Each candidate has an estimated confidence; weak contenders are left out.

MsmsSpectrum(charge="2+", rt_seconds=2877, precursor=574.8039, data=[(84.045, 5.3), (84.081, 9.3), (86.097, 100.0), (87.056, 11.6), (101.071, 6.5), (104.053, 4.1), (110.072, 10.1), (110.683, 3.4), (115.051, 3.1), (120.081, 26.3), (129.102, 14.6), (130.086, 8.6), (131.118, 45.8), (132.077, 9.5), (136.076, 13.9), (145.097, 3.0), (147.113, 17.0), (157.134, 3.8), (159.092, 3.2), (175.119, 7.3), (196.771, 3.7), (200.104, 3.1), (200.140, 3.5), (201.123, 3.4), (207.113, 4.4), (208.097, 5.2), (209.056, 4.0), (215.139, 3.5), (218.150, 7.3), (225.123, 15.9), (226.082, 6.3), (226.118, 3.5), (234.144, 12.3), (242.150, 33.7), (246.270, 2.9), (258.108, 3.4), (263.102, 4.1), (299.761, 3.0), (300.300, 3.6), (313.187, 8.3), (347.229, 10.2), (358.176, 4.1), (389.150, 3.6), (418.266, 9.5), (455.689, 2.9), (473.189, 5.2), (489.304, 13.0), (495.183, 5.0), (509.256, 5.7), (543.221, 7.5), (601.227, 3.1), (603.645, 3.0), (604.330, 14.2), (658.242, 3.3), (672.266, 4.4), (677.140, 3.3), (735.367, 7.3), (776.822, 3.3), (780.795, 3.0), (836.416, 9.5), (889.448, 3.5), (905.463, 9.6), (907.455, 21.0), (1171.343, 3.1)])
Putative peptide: LQATMDAALSK (0.99)
Formula: C48H85N13O17S; Precursor error: +2.2 ppm; Intensity explained: 57%; Bond coverage: 9 of 10
Peak assignments: 147.113 (y1); 234.144 (y2); 347.229 (y3); 418.266 (y4); 489.304 (y5); 604.330 (y6); 735.367 (y7); 836.416 (y8); 907.455 (y9); 242.150 (b2); 313.187 (b3); 129.102 (y1-H2O); 130.086 (y1-NH3); 889.448 (y9-H2O); 509.256 (y10-H2O++); 225.123 (b2-NH3); 200.104 (int(QA)); 201.123 (int(LS)); 258.108 (int(DAA)); 389.150 (int(MDAA)); 84.045 (immonium Q-NH3); 84.081 (immonium K-NH3); 86.097 (immonium L/I); 101.071 (immonium Q); 104.053 (immonium M)

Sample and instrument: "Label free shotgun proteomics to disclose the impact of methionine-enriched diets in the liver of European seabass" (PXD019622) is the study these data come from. Derived from Dicentrarchus labrax. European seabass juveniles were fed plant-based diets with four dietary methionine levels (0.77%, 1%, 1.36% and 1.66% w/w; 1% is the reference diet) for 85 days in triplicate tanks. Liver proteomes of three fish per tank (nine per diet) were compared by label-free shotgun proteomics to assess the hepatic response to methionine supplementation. The digest was prepared with trypsin. What were the spectra measured on? Q Exactive.